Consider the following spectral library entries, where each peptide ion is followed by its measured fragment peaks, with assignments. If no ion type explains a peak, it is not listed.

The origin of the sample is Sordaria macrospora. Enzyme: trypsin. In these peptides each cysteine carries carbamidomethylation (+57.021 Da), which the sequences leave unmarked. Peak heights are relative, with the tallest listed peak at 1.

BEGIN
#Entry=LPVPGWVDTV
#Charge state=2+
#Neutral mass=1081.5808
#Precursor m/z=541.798
|Product m/z|INTENSITY|label|
|---:|---:|---:|
|86.097|0.34|imm. L/I|
|88.040|0.04|imm. D|
|118.086|0.99|y1|
|155.081|0.05|internal PG|
|159.092|0.29|imm. W|
|169.134|0.25|internal PV-28|
|183.149|0.28|a2|
|189.087|0.29|internal DT-28|
|197.128|0.23|internal PV|
|199.071|0.03|internal DT-18|
|201.122|0.20|y2-18|
|211.144|0.72|b2|
|215.102|0.14|internal VD|
|217.082|0.37|internal DT|
|219.134|0.75|y2|
|244.109|0.07|internal GW|
|310.212|0.29|b3|
|316.151|0.38|y3-18|
|341.161|0.61|internal PGW|
|415.218|0.12|y4-18|
|440.230|0.54|internal VPGW|
|464.287|0.06|b5|
|555.257|1.00|internal PGWVD|
|622.367|0.15|a6|
|636.346|0.04|internal PVPGWV|
|650.368|0.44|b6|
|656.303|0.07|internal PGWVDT|
|721.437|0.07|a7|
|749.429|0.16|b7|
|755.367|0.38|y7-18|
|773.375|0.11|y7|
|864.455|0.38|b8|
|947.484|0.06|b9-18|
|965.498|0.04|b9|
END
Chance of being right: 99%